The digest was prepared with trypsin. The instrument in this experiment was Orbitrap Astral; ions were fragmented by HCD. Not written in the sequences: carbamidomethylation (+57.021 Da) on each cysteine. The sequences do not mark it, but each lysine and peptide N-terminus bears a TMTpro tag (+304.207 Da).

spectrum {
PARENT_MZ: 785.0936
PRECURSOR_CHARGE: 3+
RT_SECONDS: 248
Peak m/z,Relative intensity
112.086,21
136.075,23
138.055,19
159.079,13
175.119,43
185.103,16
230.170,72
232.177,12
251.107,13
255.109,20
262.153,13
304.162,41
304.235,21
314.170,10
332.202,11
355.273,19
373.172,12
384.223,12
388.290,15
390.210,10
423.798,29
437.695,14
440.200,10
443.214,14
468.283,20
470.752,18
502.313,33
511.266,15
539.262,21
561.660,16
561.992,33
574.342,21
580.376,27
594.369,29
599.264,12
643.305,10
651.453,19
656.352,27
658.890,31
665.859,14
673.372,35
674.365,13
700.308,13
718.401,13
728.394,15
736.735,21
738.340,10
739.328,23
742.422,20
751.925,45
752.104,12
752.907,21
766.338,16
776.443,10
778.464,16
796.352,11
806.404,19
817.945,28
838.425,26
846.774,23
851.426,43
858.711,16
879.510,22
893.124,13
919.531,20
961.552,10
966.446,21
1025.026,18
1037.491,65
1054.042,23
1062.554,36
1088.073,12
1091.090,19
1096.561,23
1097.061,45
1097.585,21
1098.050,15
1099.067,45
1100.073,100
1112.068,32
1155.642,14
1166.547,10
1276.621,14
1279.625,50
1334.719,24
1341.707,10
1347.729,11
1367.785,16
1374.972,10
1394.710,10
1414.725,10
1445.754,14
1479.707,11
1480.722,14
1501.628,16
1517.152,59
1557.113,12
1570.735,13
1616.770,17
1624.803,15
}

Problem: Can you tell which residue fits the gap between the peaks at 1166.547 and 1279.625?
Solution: Observed difference: 113.078. Matching residue: leucine or isoleucine (L/I). Residue mass: 113.084.

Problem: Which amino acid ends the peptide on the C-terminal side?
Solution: Arginine, i.e. R.

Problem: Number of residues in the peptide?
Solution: Peptide length = 15 residues.

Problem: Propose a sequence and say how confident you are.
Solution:
  KHEAIEADIAAYEER: secure, 99%

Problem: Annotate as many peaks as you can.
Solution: {"Imm-R-NH3": 112.086, "Imm-Y": 136.075, "y1": 175.119, "y2": 304.162, "internal-EAI": 314.170, "internal-EAIE": 443.214, "b3 2+": 502.313, "b5 2+": 594.369, "b6 2+": 658.890, "y6": 738.340, "b8 2+": 751.925, "y7": 851.426, "b11 2+": 879.510, "y8": 966.446, "y9": 1037.491, "y10": 1166.547, "y11": 1279.625, "y13": 1479.707, "y13 isotope": 1480.722, "y14": 1616.770}

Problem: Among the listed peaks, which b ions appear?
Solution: b3, b5, b6, b8 and b11.